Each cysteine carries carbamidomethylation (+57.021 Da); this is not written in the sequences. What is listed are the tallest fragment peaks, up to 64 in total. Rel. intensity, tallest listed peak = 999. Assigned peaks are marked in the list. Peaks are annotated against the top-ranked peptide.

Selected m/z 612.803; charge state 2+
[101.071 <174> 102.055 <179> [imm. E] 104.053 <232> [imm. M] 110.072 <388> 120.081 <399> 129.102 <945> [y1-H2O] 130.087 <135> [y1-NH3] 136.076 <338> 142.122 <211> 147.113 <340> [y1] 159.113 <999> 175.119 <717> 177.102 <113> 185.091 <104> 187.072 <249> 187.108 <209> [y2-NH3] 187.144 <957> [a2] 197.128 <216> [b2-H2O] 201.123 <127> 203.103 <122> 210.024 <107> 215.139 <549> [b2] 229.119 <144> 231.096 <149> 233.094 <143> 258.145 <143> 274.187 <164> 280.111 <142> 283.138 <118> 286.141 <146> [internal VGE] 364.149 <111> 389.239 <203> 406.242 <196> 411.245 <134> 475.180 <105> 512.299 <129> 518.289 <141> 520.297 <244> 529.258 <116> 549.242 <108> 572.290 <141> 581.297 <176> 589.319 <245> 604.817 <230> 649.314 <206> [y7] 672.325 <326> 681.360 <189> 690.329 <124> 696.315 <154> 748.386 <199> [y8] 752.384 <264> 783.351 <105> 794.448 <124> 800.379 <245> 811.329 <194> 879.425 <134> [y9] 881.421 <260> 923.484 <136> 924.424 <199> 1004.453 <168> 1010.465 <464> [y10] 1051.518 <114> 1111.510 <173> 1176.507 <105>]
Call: TIMMVGETGTGK
Conf.: probable
Modified residues: none
Calculated monoisotopic mass: 1223.5890 Da
Explained intensity: 32%
Cleavages seen: 5 of 11
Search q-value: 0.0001
Protein match: Fibronectin type-III domain-containing protein (DPMN_174789, A0A9D4E610)
Protein positions: 259-270
Measured neutral mass: 1223.591 Da
Order not fixed by the main ion series: T1-I2, G6-G11

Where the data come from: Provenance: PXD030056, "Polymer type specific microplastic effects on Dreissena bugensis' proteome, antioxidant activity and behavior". The sample was taken from Dreissena rostriformis bugensis. Conditions of this sample: material: digestive gland. The protease used was trypsin. The instrument was Q Exactive HF-X.